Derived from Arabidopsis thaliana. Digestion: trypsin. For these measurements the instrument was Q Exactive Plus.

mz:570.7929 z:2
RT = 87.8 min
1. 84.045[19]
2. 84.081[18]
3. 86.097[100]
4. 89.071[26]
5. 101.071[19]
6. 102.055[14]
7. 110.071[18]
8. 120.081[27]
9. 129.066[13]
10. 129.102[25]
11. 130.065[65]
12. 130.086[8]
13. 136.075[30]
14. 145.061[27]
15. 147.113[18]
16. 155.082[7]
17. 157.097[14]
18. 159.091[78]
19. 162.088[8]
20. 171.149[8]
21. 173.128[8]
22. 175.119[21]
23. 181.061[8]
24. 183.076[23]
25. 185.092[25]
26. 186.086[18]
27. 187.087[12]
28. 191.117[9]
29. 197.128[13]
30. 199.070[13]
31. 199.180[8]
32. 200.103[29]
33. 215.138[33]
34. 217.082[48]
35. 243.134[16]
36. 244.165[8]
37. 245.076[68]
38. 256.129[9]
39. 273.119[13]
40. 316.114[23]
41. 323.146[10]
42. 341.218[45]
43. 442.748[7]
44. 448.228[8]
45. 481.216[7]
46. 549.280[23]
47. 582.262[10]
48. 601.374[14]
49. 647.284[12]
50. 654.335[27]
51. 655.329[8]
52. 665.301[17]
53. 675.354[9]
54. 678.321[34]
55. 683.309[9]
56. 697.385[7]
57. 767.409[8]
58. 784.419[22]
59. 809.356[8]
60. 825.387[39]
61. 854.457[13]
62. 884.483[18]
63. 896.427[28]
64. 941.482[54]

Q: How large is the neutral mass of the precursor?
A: 1139.571 Da = 2 × (m/z − 1.00728).

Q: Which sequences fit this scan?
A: AQSSLGFFQR, high

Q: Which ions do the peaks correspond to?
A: Imm-Q-NH3 = 84.045, Imm-L/I = 86.097, Imm-Q = 101.071, Imm-F = 120.081, y1 = 175.119, b2-NH3 = 183.076, b2 = 200.103, y5 = 654.335, y7 = 854.457, y8 = 941.482
Probable second peptide in the scan: DEAFETWSR (2+), giving b2 = 245.076, b3 = 316.114, y3 = 448.228, y4 = 549.280, y5 = 678.321, y6 = 825.387, y7 = 896.427